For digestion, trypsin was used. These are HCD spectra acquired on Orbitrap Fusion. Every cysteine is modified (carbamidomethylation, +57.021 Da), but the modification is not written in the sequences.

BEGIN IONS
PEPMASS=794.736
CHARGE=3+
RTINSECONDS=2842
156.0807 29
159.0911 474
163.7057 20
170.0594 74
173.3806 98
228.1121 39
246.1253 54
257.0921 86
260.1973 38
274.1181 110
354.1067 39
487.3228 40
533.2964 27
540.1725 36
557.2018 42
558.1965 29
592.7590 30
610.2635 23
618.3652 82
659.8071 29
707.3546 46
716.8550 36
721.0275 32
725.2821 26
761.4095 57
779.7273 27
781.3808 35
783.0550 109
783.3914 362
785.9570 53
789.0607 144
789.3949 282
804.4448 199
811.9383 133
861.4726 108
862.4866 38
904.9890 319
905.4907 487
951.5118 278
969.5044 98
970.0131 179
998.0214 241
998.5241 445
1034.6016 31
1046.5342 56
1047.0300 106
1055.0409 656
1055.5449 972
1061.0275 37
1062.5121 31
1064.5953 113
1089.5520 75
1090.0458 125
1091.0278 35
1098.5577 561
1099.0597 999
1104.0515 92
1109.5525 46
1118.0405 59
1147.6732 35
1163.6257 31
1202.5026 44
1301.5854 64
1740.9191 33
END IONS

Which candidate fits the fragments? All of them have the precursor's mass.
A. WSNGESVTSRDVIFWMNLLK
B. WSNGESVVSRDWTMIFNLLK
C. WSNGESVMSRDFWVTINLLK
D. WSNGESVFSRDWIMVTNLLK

Answer: A

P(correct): 99%
Marked peaks: y_2 (260.1973) | y_4 (487.3228) | y_5 (618.3652) | y_6 (804.4448) | y_7 (951.5118) | y_8 (1064.5953) | y_12(2+) (761.4095) | y_13(2+) (811.9383) | y_14(2+) (861.4726) | y_15(2+) (904.9890) | y_16(2+) (969.5044) | y_17(2+) (998.0214) | y_18(2+) (1055.0409) | y_19(2+) (1098.5577) | b_2 (274.1181) | b_11(2+) (610.2635) | b_12(2+) (659.8071) | y_18-NH3(2+) (1046.5342) | y_19-H2O(2+) (1089.5520) | y_19-NH3(2+) (1090.0458) | b_5-NH3 (557.2018) | b_11-NH3 (1202.5026) | b_12-NH3 (1301.5854) | a_2 (246.1253) | p-NH3(3+) (789.0607) | imm W (159.0911) | p-NH3(3+) 13C (789.3949) | y_15(2+) 13C (905.4907) | y_16(2+) 13C (970.0131) | y_17(2+) 13C (998.5241) | y_18-NH3(2+) 13C (1047.0300) | y_18(2+) 13C (1055.5449) | y_19(2+) 13C (1099.0597)